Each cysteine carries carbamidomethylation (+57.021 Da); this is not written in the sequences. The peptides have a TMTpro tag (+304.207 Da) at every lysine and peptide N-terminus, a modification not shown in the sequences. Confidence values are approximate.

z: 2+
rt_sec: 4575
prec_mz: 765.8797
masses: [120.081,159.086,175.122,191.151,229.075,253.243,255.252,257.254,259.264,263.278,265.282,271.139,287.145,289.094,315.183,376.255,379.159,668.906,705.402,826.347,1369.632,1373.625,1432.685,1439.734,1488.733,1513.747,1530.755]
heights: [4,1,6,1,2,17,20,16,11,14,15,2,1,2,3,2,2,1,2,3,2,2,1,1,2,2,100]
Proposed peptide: ALTDCQSEFR (good, 90%)
Chemical formula: C58[13C]7H104N16[15N]2O22S | Mass error: -1.3 ppm | Explained intensity: 50% | Bonds covered: 3 of 9 | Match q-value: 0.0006 | Measured neutral mass: 1529.745 Da | Stretches of unproven order: L2-D4, C5-F9
Ion assignments: 175.122 y1 +R; 826.347 y6; 376.255 b1 +A; 705.402 b4 +LTD; 1530.755 parent; 120.081 Imm-F

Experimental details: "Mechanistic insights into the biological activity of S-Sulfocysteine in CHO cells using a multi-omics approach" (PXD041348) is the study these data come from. The sample was prepared from Cricetulus griseus. Sample details: run type: fraction series; strain: CHO-K1 GS; material: cells; extract: tryptic peptides, high pH reversed-phase fraction; fraction: fraction 1. The sample was digested using trypsin. The data come from timsTOF Pro.